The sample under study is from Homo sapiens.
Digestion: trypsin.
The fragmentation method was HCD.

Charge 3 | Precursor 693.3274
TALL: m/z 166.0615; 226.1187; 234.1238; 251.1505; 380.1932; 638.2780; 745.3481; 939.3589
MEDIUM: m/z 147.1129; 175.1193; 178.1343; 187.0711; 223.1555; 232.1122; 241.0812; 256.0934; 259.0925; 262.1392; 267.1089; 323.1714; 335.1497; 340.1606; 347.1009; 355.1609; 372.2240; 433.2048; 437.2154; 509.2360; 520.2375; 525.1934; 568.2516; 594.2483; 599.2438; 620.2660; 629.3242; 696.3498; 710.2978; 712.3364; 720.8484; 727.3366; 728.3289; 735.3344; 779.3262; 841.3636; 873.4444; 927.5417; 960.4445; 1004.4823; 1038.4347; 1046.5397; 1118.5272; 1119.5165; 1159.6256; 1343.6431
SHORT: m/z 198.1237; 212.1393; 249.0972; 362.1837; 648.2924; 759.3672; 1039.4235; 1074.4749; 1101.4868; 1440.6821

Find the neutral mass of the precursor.
Neutral mass: 2076.960 Da; formula: (m/z − 1.00728) × 3.

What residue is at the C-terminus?
Lysine, symbol K.

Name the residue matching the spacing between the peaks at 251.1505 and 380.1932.
Gap of 129.0427 observed, consistent with residue mass 129.0426 for glutamate (E).

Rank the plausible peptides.
LHEEEPPQNMKPQSGNDK, probability 99%

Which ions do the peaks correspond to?
y1 at 147.11 | y2 at 262.14 | y4 at 433.20 | y5 at 520.24 | y6 at 648.29 | y7 at 745.35 | y8 at 873.44 | y9 at 1004.48 | y10 at 1118.53 | y12 at 1343.64 | y13 at 1440.68 | y13++ at 720.85 | b2 at 251.15 | b3 at 380.19 | b4 at 509.24 | b5 at 638.28 | b6 at 735.33 | b8 at 960.44 | y7-H2O at 727.34 | y7-NH3 at 728.33 | y13-NH3++ at 712.34 | b3-H2O at 362.18 | b5-H2O at 620.27 | a2 at 223.16 | int PQ-CO at 198.12 | int PQ at 226.12 | int EE-H2O at 241.08 | int HE-H2O at 249.10 | int EE at 259.09 | int HE at 267.11 | int PPQ at 323.17 | int PQN at 340.16 | int PPQN at 437.22 | int HEEE at 525.19 | int PPQNM at 568.25 | int PQSGND at 599.24 | int PPQNMK at 696.35

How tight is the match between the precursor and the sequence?
The deviation from the calculated m/z of 693.3251 is +3.3 ppm.

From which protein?
Eukaryotic translation initiation factor 2A (EIF2A, Q9BY44), residues 461 to 478.